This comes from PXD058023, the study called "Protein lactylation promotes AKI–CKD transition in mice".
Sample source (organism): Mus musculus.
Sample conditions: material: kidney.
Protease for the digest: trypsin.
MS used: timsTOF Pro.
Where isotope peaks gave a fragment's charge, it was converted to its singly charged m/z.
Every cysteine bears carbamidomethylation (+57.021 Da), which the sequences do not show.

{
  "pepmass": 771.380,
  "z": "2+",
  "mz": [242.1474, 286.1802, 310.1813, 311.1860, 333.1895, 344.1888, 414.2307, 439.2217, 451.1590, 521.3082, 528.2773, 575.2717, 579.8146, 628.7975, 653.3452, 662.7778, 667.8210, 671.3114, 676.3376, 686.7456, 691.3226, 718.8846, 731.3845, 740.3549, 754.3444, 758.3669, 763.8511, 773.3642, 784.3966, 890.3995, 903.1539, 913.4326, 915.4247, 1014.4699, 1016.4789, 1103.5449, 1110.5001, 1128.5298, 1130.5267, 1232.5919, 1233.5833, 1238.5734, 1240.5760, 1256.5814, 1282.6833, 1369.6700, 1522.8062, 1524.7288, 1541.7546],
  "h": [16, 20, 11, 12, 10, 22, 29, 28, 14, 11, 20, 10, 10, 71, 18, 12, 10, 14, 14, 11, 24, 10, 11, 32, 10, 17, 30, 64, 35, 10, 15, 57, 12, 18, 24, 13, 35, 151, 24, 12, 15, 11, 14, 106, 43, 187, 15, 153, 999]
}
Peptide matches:
1. TAIQNTEMK[hydroxyisobutyryl]EYK (good, 90%)
Mods: hydroxyisobutyrylation on K9 | Monoisotopic mass: 1540.7443 Da | Matched intensity: 75% | Bond coverage: 9 of 11 | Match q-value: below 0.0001 | Source protein: Utrophin (Utrn, E9Q6R7) | Position in protein: 708-719 | Residues the ladder does not order: T1-A2, Y11-K12
Peak assignments: {"310.1813": "y2", "439.2217": "y3", "653.3452": "y4", "784.3966": "y5", "913.4326": "y6", "1014.4699": "y7", "1128.5298": "y8", "1256.5814": "y9", "628.7975": "y9(2+)", "1369.6700": "y10", "286.1802": "b3", "414.2307": "b4", "528.2773": "b5", "758.3669": "b7", "1103.5449": "b9", "1232.5919": "b10", "1110.5001": "y8-H2O", "1238.5734": "y9-H2O", "676.3376": "y10-H2O(2+)", "740.3549": "b7-H2O", "1541.7546": "precursor"}